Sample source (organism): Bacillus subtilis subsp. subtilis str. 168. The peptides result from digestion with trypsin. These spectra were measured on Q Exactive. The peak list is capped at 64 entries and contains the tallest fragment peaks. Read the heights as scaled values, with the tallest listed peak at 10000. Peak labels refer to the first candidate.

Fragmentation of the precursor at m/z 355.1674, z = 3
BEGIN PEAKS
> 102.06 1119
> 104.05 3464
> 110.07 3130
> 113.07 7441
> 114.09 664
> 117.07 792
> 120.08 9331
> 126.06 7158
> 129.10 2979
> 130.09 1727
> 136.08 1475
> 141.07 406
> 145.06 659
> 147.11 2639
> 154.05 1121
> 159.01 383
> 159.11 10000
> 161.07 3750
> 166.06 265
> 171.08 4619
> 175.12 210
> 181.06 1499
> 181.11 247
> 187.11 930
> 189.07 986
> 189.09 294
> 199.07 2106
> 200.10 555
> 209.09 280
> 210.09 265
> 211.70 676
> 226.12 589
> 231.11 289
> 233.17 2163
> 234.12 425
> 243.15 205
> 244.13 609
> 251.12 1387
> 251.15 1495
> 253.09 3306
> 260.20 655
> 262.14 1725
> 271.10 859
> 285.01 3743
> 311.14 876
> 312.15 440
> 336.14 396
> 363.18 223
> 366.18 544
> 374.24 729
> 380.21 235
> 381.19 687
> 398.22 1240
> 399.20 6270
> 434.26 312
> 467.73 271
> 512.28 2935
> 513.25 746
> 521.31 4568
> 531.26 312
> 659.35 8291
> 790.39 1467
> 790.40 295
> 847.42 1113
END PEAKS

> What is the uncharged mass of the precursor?
Result 1062.480 Da; calc: (m/z − 1.00728) × 3.

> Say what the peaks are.
  147.11 y1
  262.14 y2
  399.20 y3
  200.10 y3^2
  512.28 y4
  659.35 y5
  790.39 y6
  847.42 y7
  467.73 y8^2
  312.15 y8^3
  129.10 y1-H2O
  130.09 y1-NH3
  244.13 y2-H2O
  381.19 y3-H2O
  199.07 b2-H2O
  102.06 a1
  189.09 a2
  336.14 int. GMF
  366.18 int. LHD
  398.22 int. FLH
  513.25 int. FLHD
  104.05 Imm-M
  110.07 Imm-H
  120.08 Imm-F

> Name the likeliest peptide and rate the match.
ESGMFLHDK
Confidence: 0.99
Alternatives: none